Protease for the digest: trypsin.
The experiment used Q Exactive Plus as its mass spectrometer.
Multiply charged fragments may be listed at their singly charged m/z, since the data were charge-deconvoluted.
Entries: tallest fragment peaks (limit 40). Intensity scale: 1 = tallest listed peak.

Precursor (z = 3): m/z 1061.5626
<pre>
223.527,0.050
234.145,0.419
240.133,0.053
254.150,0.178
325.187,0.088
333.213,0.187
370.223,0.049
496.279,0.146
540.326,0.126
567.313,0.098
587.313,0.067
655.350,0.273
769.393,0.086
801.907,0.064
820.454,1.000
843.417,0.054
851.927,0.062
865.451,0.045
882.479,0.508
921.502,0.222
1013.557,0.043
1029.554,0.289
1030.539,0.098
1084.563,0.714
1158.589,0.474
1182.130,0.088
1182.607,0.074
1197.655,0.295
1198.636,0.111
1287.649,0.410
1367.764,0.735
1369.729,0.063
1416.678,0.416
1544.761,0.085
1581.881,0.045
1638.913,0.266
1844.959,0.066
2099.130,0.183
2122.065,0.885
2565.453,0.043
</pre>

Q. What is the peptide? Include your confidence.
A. NRVAVDNIFEEEKGTLGLIYTPGVAYVSK, almost certain, 99%

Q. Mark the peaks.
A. 234.145 y2; 240.133 y4-17(2+); 254.150 int(PGV); 325.187 y6-17(2+); 333.213 y3; 370.223 b3; 496.279 y4; 540.326 b5; 567.313 y5; 655.350 b6; 769.393 b7; 820.454 y8; 843.417 b15-17(2+); 851.927 b15(2+); 865.451 b8-17; 882.479 b8; 921.502 y9; 1029.554 b9; 1084.563 y10; 1158.589 b10; 1182.130 b21(2+); 1197.655 y11; 1198.636 y22-18(2+); 1287.649 b11; 1367.764 y13; 1416.678 b12; 1544.761 b13; 1581.881 y15; 1638.913 y16; 2099.130 b19

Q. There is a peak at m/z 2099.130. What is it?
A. m/z 2099.130 is labelled b19, which refers to the first 19 residues (NRVAVDNIFEEEKGTLGLI), charge 1+.

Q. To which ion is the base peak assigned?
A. m/z 820.454: y8, the last 8 residues (PGVAYVSK), charge 1+.

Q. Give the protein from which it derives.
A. NAD(P)-dependent malic enzyme (ytsJ, A0A060HL99), residues 22 to 50.